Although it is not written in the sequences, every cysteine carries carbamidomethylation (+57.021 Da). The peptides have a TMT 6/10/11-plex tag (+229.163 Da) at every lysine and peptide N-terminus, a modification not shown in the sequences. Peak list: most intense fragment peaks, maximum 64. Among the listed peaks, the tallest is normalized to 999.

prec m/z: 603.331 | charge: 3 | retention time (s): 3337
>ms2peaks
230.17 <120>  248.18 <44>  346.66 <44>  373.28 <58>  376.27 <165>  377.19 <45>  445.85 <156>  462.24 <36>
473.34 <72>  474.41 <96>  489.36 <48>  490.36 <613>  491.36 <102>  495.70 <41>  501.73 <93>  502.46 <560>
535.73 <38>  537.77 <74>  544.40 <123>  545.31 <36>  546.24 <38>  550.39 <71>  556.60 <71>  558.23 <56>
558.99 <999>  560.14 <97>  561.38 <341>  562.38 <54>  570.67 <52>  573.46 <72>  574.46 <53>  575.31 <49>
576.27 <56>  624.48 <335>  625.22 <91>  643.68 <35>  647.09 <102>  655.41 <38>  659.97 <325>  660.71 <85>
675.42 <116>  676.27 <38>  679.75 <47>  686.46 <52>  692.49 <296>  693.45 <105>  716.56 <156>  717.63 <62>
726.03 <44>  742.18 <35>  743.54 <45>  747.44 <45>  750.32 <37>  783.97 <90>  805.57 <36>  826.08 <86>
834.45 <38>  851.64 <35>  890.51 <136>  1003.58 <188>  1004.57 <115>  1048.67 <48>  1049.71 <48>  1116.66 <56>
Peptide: ATGANMDLIMANK, probability 0.99
Molecular formula: C71[13C]8H136N18[15N]2O23S2
Theoretical neutral mass: 1806.9738 Da
Intensity explained: 68%
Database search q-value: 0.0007
Protein: Meiosis-specific nuclear structural protein 1 (PCAL00307_LOCUS9944, A0A7S3ZUL3)
Protein positions: 8-20
Organism: Pelagomonas calceolata
Measured neutral mass: 1806.971 Da
Order not fixed by the main ion series: A1-G3, A4-D7
Fragment annotation: 558.99 [b9++] | 490.36 [y2] | 502.46 [b8++] | 561.38 [y3] | 624.48 [b10++] | 659.97 [b11++] | 692.49 [y4] | 1003.58 [b8] | 376.27 [y1] | 445.85 [b7++] | 890.51 [b7] | 544.40 [y3-NH3] | 230.17 [b3++] | 675.42 [y10++ or y4-NH3] | 1004.57 [b8 isotope] | 693.45 [y4 isotope] | 491.36 [y2 isotope] | 473.34 [y2-NH3] | 1116.66 [b9] | 562.38 [y3 isotope] | 377.19 [y1 isotope] | 805.57 [y5] | 545.31 [y3-NH3 isotope]

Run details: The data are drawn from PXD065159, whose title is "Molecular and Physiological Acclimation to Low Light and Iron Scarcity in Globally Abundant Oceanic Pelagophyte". Organism: Pelagomonas calceolata. Sample details: strain: CCMP1756; material: cells; medium: Aquil synthetic seawater; mixed conditions: iron replete, deplete and resupply at high and low light, day and night, plus pooled reference; fraction: 3. The peptides result from digestion with trypsin. The measurements used LTQ Orbitrap Velos as the mass spectrometer and CID for fragmentation. Low-resolution MS/MS; allow 0.5 m/z on fragment masses.